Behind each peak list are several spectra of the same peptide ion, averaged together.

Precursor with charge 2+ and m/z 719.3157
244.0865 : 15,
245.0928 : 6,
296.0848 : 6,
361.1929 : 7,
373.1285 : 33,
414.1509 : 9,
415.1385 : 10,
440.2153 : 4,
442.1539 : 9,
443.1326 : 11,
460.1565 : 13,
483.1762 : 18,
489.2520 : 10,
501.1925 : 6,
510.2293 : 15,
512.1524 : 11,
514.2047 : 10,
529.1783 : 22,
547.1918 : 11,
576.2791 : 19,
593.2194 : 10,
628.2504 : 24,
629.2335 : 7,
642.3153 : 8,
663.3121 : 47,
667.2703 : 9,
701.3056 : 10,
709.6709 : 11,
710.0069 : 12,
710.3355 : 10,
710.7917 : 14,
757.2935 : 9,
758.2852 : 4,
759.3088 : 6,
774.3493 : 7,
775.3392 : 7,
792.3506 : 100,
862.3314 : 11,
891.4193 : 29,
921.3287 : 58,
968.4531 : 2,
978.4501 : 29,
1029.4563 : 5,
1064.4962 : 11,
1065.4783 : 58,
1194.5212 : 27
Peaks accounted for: y2 +WR at 361.1929; y3 +Q at 489.2520; y4 +S at 576.2791; y5 +S at 663.3121; y6 +E at 792.3506; y7 +V at 891.4193; y8 +S at 978.4501; y9 +S at 1065.4783; y10 +E at 1194.5212; b2 +NE at 244.0865; b3 +E at 373.1285; b4 +S at 460.1565; b5 +S at 547.1918; b8 +VES at 862.3314; y6-H2O at 774.3493; b4-H2O at 442.1539; b4-NH3 at 443.1326; b5-H2O at 529.1783; b6-H2O at 628.2504; b6-NH3 at 629.2335; b7-H2O at 757.2935; parent-NH3 2+ at 710.7917; b2 isotope at 245.0928; b7-H2O isotope at 758.2852
Sequence: NEESSVESSQWR
Confidence in the match: 99%
Modified residues: none
Monoisotopic mass: 1436.6168 Da
Intensity explained: 68%
Residues the ladder does not order: N1-E2, W11-R12

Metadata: Biological source: Zea mays. Fragmented using CID.